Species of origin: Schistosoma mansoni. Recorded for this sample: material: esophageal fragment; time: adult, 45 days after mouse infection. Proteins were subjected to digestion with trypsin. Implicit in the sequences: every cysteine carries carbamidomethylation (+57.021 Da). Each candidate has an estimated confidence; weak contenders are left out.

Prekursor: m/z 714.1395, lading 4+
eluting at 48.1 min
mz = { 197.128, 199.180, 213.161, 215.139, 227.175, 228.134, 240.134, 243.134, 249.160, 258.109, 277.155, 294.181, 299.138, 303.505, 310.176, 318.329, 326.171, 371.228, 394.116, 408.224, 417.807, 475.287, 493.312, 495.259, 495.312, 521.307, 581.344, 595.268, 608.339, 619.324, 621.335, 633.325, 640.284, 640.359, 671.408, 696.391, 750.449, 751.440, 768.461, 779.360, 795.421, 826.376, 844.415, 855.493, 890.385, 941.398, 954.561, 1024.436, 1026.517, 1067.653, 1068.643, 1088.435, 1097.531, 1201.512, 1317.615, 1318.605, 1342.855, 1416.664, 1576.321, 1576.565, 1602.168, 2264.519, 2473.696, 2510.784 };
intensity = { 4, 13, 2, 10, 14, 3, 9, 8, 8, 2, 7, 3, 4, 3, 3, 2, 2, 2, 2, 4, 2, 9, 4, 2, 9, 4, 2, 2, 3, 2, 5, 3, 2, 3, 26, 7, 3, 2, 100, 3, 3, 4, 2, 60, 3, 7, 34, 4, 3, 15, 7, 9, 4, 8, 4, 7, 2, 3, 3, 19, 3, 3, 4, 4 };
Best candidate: LEKPVESQDKFSGQNVLVSPPVNITK (90%)
Formula: C127H209N33O41 | Monoisotopic mass: 2852.5284 Da | Matched intensity: 59% | Bonds covered: 11 of 25 | Organism: Schistosoma mansoni | Observed mass: 2852.529 Da | Order not shown by the fragments: L1-E2, P4-E6, S7-D9, K10-N15, P21-V22, N23-K26
Identified fragments:
197.128 → int. PV
213.161 → int. VL
215.139 → a2
228.134 → int. NI
243.134 → b2
294.181 → int. PPV
326.171 → int. PVE
371.228 → b3
408.224 → int. PPVN
475.287 → y4
521.307 → int. PPVNI
671.408 → y6
696.391 → b6
750.449 → y7-18
751.440 → y7-17
768.461 → y7
844.415 → b15^2
855.493 → y8
954.561 → y9
1026.517 → b9
1067.653 → y10